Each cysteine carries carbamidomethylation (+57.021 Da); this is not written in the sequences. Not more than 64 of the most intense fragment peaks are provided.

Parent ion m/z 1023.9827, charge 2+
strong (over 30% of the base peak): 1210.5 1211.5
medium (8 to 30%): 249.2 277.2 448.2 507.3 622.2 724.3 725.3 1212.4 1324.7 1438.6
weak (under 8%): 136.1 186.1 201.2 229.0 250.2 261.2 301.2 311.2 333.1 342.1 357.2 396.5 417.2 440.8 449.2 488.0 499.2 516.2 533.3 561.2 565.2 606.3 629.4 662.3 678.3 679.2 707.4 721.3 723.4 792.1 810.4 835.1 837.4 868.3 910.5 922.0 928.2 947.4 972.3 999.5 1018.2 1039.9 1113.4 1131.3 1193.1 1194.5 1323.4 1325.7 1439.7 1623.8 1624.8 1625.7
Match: IYFGQDIPNMFVDSSASR
Match confidence: 99%
Could also be: -
Modifications: none
Elemental formula: C91H135N23O29S
Mass error: -0.4 ppm
Intensity explained: 59%
Backbone bonds with an ion: 11 of 17
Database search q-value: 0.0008
Protein match: Erlin-1 (erlin1, Q58EG2)
Species: Danio rerio
Precursor neutral mass: 2045.951 Da
Order taken from the database: I1-Y2, G4-Q5, P8-N9, A16-R18
Fragment annotation:
- y(3), 333.1
- y(5), 507.3
- y(6), 622.2
- y(7), 721.3
- y(8), 868.3
- y(9), 999.5
- y(11), 1210.5
- y(12)²⁺, 662.3
- y(13), 1438.6
- y(15), 1623.8
- b(2), 277.2
- b(6), 724.3
- b(7), 837.4
- b(6)-NH3, 707.4
- a(2), 249.2
- imm(Y), 136.1
- y(11)+i, 1211.5
- y(13)+i, 1439.7
- y(15)+i, 1624.8

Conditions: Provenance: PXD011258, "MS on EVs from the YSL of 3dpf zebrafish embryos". The origin of the sample is Danio rerio. Sample details: material: extracellular vesicles. The digestion used trypsin. Spectra from LTQ Orbitrap, fragmentation method HCD. The fragment scans are low resolution (about ±0.5 m/z).